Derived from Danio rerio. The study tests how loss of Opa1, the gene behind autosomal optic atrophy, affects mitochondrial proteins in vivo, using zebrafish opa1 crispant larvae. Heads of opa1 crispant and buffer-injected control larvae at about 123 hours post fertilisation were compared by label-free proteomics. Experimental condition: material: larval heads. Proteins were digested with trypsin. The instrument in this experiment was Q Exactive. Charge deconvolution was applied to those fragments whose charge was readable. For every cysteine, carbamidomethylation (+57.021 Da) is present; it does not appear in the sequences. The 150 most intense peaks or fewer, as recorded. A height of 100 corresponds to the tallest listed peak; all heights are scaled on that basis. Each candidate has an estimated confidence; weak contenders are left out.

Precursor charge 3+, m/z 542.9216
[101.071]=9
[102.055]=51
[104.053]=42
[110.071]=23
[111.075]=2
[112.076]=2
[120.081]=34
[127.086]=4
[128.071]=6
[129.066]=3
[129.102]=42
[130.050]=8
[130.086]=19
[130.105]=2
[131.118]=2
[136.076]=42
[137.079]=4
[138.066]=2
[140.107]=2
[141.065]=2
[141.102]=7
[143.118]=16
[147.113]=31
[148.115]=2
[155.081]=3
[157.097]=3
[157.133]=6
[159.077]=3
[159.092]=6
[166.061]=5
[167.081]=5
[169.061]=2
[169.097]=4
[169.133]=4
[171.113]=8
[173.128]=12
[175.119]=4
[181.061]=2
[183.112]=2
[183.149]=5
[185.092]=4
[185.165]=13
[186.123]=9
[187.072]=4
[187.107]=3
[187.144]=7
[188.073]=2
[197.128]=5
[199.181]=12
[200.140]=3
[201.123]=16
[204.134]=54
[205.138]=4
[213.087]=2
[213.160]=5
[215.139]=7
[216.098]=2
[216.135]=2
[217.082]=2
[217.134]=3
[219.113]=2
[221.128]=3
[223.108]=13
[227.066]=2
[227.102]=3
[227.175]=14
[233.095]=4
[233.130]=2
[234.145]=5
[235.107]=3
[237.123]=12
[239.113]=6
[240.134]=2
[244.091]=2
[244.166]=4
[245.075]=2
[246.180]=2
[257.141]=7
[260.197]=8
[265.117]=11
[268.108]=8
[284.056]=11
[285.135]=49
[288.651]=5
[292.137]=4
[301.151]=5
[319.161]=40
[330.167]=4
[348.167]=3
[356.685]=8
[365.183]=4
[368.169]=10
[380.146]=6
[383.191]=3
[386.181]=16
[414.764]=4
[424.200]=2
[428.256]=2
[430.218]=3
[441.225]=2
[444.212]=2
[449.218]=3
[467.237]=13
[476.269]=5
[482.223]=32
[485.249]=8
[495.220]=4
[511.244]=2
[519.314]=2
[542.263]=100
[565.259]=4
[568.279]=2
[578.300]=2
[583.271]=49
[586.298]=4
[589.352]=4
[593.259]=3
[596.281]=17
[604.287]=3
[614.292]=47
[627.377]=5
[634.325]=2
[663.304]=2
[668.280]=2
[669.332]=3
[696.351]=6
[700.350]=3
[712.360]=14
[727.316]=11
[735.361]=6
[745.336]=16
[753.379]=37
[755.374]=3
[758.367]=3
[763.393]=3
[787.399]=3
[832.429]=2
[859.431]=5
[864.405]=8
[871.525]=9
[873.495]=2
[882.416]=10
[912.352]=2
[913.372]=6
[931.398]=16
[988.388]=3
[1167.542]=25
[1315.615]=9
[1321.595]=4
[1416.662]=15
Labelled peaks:
102.055: imm E
104.053: imm M
110.071: imm H
111.075: imm H iso1
120.081: imm F
129.102: y1-H2O
130.086: y1-NH3
130.105: y1-H2O iso1
136.076: imm Y
137.079: imm Y iso1
143.118: internal GL-CO
147.113: y1
148.115: y1 iso1
159.077: internal EG-CO
169.061: internal EG-H2O
171.113: internal GL
173.128: internal TV-CO
183.112: internal TV-H2O
186.123: y2-H2O
187.072: internal EG
187.107: y2-NH3
187.144: internal LT-CO
197.128: internal LT-H2O
201.123: internal TV
204.134: y2
205.138: y2 iso1
215.139: internal LT
237.123: internal TY-CO
239.113: internal HT
257.141: a2
265.117: internal TY
285.135: b2
292.137: y5^2+
301.151: y3-H2O
319.161: y3
330.167: internal TVE
368.169: b3-H2O
380.146: internal TYD
386.181: b3
467.237: b4-H2O
482.223: y4
485.249: b4
565.259: y5-H2O
583.271: y5
586.298: a5
596.281: b5-H2O
614.292: b5
663.304: y12-NH3^2+
696.351: y6
727.316: b6-H2O
735.361: y7-H2O
745.336: b6
753.379: y7
864.405: y8-H2O
882.416: y8
931.398: b8
Potential peptides:
#1 FHTVEMEGLTYDGK, probability 0.99
Molecular formula: C72H107N17O24S
Calculated monoisotopic mass: 1625.7396 Da
Explained intensity: 63%
Bonds covered: 12 of 13
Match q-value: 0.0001
Protein: Nucleophosmin (npm1b, A0A8M2BKD3)
Species: Danio rerio
Neutral mass: 1625.743 Da
Order not fixed by the main ion series: F1-H2